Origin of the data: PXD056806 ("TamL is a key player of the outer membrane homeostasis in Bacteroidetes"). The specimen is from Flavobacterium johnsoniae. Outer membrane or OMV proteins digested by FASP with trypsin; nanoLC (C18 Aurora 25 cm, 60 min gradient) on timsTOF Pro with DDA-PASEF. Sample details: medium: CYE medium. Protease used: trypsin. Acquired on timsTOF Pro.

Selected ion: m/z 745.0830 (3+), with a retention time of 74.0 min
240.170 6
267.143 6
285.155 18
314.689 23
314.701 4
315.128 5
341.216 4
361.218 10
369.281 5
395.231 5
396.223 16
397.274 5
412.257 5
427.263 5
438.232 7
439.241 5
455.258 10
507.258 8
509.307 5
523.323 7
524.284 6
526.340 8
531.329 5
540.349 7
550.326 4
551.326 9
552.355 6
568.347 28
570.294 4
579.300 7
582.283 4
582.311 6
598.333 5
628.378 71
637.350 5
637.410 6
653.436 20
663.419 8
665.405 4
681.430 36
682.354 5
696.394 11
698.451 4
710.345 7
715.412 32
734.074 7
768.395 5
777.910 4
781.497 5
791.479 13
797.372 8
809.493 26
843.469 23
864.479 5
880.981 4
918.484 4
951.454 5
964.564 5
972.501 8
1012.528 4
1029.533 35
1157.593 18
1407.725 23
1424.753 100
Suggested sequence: QGVIGLIQPGLQGEQSPGLSVR 99%
Mods: none
Calculated monoisotopic mass: 2232.2226 Da
Mass error: +2.0 ppm
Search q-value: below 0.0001
Assigned peaks: 267.143 -> b3-H2O; 285.155 -> b3; 314.689 -> y6^2; 315.128 -> internal QGE; 361.218 -> y3; 396.223 -> internal IQPG; 412.257 -> internal GLIQ; 438.232 -> b5-NH3; 455.258 -> b5; 531.329 -> y5; 540.349 -> a6; 551.326 -> b6-NH3; 568.347 -> b6; 570.294 -> y11-H2O^2; 579.300 -> y11^2; 628.378 -> y6; 653.436 -> a7; 663.419 -> b7-H2O; 681.430 -> b7; 715.412 -> y7; 768.395 -> y15-NH3^2; 781.497 -> a8; 791.479 -> b8-H2O; 809.493 -> b8; 843.469 -> y8; 880.981 -> y17-H2O^2; 972.501 -> y9; 1029.533 -> y10; 1157.593 -> y11; 1407.725 -> y14-NH3; 1424.753 -> y14